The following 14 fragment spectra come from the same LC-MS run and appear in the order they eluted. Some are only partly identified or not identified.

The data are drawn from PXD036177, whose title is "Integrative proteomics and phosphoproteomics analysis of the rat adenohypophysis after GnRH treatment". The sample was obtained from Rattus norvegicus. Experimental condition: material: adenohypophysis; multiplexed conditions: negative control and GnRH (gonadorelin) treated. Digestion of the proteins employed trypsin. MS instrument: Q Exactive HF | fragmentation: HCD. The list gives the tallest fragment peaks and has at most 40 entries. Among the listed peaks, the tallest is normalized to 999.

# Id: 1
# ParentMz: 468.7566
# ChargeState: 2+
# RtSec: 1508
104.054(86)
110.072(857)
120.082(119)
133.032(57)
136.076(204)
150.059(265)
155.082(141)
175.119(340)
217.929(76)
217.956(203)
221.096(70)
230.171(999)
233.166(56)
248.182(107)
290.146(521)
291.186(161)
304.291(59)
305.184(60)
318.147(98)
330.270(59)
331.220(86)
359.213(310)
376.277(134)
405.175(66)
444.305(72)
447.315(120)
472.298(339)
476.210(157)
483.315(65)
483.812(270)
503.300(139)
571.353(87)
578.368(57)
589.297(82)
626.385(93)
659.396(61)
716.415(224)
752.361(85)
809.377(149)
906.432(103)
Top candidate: (+229.16)-TATVGGAM
Probability: 80%
Alternatives: nothing close
Precursor neutral mass: 935.499 Da
Labelled peaks: cleaved tag 230.17 | y1 150.06 | b6 716.42 | b3 503.30 | b1 331.22 | M immonium 104.05 | y2 221.10 | b5 659.40

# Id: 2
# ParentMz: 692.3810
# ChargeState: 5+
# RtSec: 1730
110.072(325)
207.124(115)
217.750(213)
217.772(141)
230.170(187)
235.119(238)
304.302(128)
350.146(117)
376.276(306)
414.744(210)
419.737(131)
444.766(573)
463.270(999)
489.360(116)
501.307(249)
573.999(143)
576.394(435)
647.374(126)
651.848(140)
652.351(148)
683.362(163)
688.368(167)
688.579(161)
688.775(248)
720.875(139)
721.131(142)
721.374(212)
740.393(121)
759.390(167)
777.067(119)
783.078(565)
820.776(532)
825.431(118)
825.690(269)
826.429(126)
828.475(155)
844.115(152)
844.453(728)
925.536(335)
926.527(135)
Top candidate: (+229.16)-K(+229.16)EGDLPC(+57.02)GSDK(+229.16)EQSQLAPHDSLK(+229.16) with an M+2 precursor
Probability: 98%
Alternatives: nothing close
Mods: a TMT 6/10/11-plex tag on the N-terminus, a TMT 6/10/11-plex tag on K1, carbamidomethylation on C7, a TMT 6/10/11-plex tag on K11 and a TMT 6/10/11-plex tag on K23; Precursor neutral mass: 3456.869 Da (M+2 peak)
Labelled peaks: y6²⁺ 463.27 | b17³⁺ 844.45 | b4²⁺ 444.77 | b15³⁺ 783.08 | b16³⁺ 820.78 | y3 576.39 | y6 925.54 | H immonium 110.07 | y1 376.28 | b5²⁺ 501.31 | parent-NH3⁵⁺ 13C 688.78 | int PH 235.12 | y5²⁺ 414.74 | cleaved tag 230.17 | b10²⁺ 759.39 | parent-NH3⁵⁺ 688.58 | y5 828.48 | b14³⁺ 740.39 | int PHD 350.15 | y2 489.36 | int PH-CO 207.12

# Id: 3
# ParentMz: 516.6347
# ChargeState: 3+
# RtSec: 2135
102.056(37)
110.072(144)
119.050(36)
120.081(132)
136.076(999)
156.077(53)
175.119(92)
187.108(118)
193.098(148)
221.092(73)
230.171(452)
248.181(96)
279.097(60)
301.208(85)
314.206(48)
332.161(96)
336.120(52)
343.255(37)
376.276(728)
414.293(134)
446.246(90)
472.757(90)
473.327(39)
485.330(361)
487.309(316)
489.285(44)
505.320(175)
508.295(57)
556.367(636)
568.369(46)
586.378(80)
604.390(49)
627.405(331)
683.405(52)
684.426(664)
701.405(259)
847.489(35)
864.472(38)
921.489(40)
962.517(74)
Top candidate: (+229.16)-ALAAAGYD(-18.01)VEK(+229.16)
Probability: 80%
Alternatives: (+229.16)-ALAAAGYDVE(-18.01)K(+229.16) (prob. 5%)
Precursor neutral mass: 1546.882 Da
Labelled peaks for the first candidate: Y immonium 136.08 | y1 376.28 | b6 684.43 | b4 556.37 | cleaved tag 230.17 | b3 485.33 | b5 627.41 | y2-H2O 487.31 | y4 701.41 | y2 505.32 | int GY-CO 193.10 | b2 414.29 | b1 301.21 | y3-H2O 586.38 | int GY 221.09 | y3 604.39 | y6 921.49 | y5 864.47 | E immonium 102.06 | b7 847.49

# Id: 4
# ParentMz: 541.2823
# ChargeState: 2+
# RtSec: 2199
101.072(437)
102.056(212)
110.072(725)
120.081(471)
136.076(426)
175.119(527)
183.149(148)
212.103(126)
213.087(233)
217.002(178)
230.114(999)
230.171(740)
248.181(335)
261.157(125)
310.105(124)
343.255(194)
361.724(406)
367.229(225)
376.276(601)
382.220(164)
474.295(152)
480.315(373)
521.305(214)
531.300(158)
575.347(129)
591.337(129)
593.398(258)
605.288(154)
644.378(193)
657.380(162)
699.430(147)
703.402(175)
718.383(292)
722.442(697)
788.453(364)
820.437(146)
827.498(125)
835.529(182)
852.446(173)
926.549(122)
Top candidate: no confident match
Precursor neutral mass: 1080.550 Da

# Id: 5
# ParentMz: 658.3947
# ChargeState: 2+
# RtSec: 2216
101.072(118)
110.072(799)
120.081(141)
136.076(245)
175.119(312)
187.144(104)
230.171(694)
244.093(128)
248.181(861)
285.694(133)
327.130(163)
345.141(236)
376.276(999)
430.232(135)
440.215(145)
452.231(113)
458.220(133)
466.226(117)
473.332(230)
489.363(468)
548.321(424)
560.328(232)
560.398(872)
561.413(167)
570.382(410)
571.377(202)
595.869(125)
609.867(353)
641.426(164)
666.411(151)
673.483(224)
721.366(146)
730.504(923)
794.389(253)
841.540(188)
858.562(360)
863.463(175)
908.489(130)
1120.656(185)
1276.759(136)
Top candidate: AGDTLQGIALK(+229.16)
Probability: 99%
Alternatives: nothing close
Mods: a TMT 6/10/11-plex tag on K11; Mass error: +2.9 ppm; Precursor neutral mass: 1314.775 Da
Labelled peaks: y1 376.28 | y5 730.50 | y3 560.40 | cleaved tag 230.17 | y2 489.36 | y6 858.56 | b4 345.14 | y4 673.48 | y6-NH3 841.54 | b4-H2O 327.13 | b5-H2O 440.22 | a5 430.23 | b5 458.22 | b3 244.09 | a2 101.07

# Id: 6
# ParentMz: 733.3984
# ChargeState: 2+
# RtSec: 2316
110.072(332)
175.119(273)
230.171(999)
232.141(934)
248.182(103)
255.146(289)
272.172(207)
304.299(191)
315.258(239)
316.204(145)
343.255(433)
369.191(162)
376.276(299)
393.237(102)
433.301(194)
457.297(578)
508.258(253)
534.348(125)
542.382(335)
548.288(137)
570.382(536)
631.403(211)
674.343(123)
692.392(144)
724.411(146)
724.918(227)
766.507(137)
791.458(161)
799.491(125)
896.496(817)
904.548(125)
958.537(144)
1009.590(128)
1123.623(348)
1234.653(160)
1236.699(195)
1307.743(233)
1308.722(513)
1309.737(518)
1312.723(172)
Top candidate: (+229.16)-YDALVLTNN(+0.98)GR
Probability: 99%
Alternatives: nothing close
Mods: a TMT 6/10/11-plex tag on the N-terminus and deamidation on N9; Mass error: +3.2 ppm; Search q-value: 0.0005; Precursor neutral mass: 1464.782 Da
Labelled peaks: cleaved tag 230.17 | y2 232.14 | y1 175.12 | b2 508.26 | b5 791.46 | b9 1234.65 | b4 692.39 | y9 958.54 | b6 904.55 | b1 393.24

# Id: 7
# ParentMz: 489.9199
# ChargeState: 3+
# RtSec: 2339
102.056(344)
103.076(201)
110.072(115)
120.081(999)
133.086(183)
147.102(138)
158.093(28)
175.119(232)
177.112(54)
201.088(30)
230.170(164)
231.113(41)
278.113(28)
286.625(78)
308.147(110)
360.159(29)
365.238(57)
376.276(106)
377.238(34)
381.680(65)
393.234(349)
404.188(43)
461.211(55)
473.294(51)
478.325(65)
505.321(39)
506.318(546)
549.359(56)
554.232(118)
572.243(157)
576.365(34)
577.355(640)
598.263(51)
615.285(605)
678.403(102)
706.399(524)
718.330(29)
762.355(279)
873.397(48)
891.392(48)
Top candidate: (+229.16)-YLAEFAT(-18.01)GNDR
Probability: 90%
Alternatives: nothing close
Mods: a TMT 6/10/11-plex tag on the N-terminus and dehydration on T7; Mass error: +1.5 ppm; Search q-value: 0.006; Precursor neutral mass: 1466.738 Da
Labelled peaks: F immonium 120.08 | b3 577.36 | y6 615.29 | b2 506.32 | b4 706.40 | b1 393.23 | E immonium 102.06 | y7 762.36 | y1 175.12 | cleaved tag 230.17 | y6²⁺ 308.15 | a4 678.40 | y7²⁺ 381.68 | a2 478.33 | a1 365.24 | a3 549.36 | y4 461.21 | y6-NH3 598.26 | y8 891.39 | y3 404.19 | int AE 201.09 | y1-NH3 158.09

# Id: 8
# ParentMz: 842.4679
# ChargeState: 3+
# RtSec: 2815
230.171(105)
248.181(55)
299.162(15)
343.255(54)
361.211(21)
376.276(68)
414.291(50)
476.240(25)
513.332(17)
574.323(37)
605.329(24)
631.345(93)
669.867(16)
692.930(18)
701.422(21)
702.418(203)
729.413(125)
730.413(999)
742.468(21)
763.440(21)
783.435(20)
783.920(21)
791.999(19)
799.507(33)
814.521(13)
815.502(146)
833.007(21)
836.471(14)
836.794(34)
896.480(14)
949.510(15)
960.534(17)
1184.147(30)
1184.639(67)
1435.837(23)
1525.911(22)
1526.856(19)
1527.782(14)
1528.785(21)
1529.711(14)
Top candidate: (+229.16)-MQLK(+229.16)PMEINPEMLNK(+229.16) with a sodium ion in place of a proton (+21.982 Da) (unlocalised)
Probability: 40%
Alternatives: nothing close
Precursor neutral mass: 2524.382 Da
Labelled peaks: cleaved tag 230.17 | y1 376.28 | parent-NH3³⁺ 836.79 | b1 361.21 | b9²⁺ 783.44 | y6 960.53 | b7²⁺ 669.87 | parent-H2O³⁺ 836.47 | b11²⁺ 896.48

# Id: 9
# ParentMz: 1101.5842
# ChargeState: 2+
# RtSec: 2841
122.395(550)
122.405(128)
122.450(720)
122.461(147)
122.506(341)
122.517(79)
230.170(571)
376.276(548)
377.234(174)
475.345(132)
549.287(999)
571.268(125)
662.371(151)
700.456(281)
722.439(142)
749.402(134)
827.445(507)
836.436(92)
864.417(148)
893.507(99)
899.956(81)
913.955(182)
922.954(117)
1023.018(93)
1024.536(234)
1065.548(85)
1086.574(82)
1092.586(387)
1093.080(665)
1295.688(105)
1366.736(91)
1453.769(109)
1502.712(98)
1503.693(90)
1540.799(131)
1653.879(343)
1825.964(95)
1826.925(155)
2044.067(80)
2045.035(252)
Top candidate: unknown
Precursor neutral mass: 2201.154 Da

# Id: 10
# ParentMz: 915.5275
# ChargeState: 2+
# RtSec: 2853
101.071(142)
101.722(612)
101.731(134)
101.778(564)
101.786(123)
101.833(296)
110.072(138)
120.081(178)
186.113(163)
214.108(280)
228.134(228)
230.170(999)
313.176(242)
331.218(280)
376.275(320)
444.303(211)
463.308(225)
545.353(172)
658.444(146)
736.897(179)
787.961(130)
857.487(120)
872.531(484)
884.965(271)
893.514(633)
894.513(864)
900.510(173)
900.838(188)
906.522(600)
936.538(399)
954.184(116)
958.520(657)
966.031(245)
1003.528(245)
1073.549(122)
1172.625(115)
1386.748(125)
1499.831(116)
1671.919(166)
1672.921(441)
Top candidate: (+229.16)-TLTIVDTGIGMTK(+229.16), carrying a sodium ion in place of a proton (+21.982 Da) at an undetermined site
Probability: 45%
Alternatives: (+229.16)-TLTLVDTGIGMTK(+229.16) and a sodium ion in place of a proton (+21.982 Da), position not fixed by the fragments (prob. 45%)
Precursor neutral mass: 1829.040 Da
Labelled peaks for the first candidate: cleaved tag 230.17 | b6 894.51 | parent-H2O²⁺ 906.52 | y7 936.54 | y1 376.28 | b1 331.22 | int GIG 228.13 | b2 444.30 | b3 545.35 | b4 658.44 | y11 1386.75 | y8 1073.55 | y12 1499.83 | y9 1172.63

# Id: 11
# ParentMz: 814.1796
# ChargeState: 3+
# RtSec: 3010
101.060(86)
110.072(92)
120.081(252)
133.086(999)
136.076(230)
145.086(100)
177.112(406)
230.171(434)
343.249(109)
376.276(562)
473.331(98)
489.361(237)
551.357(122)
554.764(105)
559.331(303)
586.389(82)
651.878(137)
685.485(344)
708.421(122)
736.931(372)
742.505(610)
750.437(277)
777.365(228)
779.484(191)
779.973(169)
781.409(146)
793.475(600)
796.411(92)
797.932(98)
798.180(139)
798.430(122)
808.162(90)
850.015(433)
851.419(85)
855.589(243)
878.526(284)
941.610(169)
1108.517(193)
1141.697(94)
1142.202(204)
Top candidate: (+229.16)-TIDK(+229.16)PAW(+31.99)LGLLGPVIK(+229.16)
Probability: 85%
Alternatives: nothing close
Mods: a TMT 6/10/11-plex tag on the N-terminus, a TMT 6/10/11-plex tag on K4, dioxidation on W7 and a TMT 6/10/11-plex tag on K16; Mass error: +3.9 ppm; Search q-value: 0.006; Precursor neutral mass: 2439.517 Da
Labelled peaks: y5 742.51 | b10²⁺ 793.48 | y1 376.28 | cleaved tag 230.17 | b11²⁺ 850.02 | b9²⁺ 736.93 | y4 685.49 | b3 559.33 | b12²⁺ 878.53 | y6 855.59 | y2 489.36 | y13²⁺ 941.61 | b7²⁺ 651.88 | b8²⁺ 708.42 | y4²⁺ 343.25

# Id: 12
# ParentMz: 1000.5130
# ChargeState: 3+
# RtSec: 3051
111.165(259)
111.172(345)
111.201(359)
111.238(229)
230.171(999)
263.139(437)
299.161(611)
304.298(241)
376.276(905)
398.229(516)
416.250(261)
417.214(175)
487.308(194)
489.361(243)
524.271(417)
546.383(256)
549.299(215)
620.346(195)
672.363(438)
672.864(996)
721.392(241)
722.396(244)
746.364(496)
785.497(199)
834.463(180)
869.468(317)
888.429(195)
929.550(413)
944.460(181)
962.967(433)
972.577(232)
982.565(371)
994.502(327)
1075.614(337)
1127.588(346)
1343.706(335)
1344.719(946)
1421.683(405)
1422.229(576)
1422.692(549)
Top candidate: (+229.16)-WNTDNTLGTEIAIEDQIC(+57.02)QGLK(+229.16) with a sodium ion in place of a proton (+21.982 Da) (unlocalised)
Probability: 40%
Alternatives: nothing close
Precursor neutral mass: 2998.517 Da
Labelled peaks: cleaved tag 230.17 | y1 376.28 | b4 746.36 | y18²⁺ 1127.59 | y7 1075.61 | parent-H2O³⁺ 994.50 | b1 416.25 | y3 546.38 | y2 489.36

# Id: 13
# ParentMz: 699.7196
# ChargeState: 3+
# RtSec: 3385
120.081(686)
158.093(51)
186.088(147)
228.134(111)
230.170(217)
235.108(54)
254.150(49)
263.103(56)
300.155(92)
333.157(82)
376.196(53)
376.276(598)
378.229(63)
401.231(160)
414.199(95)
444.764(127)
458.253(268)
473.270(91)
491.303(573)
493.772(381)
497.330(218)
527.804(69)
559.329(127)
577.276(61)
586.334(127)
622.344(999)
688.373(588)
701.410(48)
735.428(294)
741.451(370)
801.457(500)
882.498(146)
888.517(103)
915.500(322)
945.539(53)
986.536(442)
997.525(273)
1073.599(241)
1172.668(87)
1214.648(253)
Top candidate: (+229.16)-ITDEINAIDFLMDK(+229.16) with an M+1 precursor
Probability: 99%
Alternatives: nothing close
Mods: a TMT 6/10/11-plex tag on the N-terminus and a TMT 6/10/11-plex tag on K14; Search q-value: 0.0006; Precursor neutral mass: 2096.137 Da (M+1 peak)
Labelled peaks: y3 622.34 | F immonium 120.08 | y1 376.28 | b4 688.37 | y2 491.30 | b5 801.46 | b7 986.54 | b6 915.50 | y4 735.43 | y6 997.53 | b9 1214.65 | cleaved tag 230.17 | int NA 186.09 | y5 882.50 | b3 559.33 | int IN 228.13 | int NAID 414.20 | int AID 300.16 | int DF 263.10 | int DF-CO 235.11 | int NA-CO 158.09

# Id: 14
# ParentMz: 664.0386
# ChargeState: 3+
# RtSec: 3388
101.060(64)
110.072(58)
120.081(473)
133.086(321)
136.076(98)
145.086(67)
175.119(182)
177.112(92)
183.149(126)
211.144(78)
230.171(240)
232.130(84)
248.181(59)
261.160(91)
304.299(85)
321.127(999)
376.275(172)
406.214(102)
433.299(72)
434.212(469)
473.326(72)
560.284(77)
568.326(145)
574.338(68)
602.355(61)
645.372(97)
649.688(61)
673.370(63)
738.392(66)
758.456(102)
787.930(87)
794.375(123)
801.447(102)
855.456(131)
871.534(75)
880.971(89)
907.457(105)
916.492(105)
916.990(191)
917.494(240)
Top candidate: (+229.16)-WVGGPEIELIAIATGGR and a sodium ion in place of a proton (+21.982 Da), position not fixed by the fragments
Probability: 90%
Alternatives: nothing close
Precursor neutral mass: 1989.094 Da
Labelled peaks: cleaved tag 230.17 | y1 175.12 | y11²⁺ 568.33 | b6 855.46 | y8 758.46 | y7 645.37 | y16²⁺ 787.93 | y9 871.53 | y6 574.34 | y3²⁺ 145.09 | y15²⁺ 738.39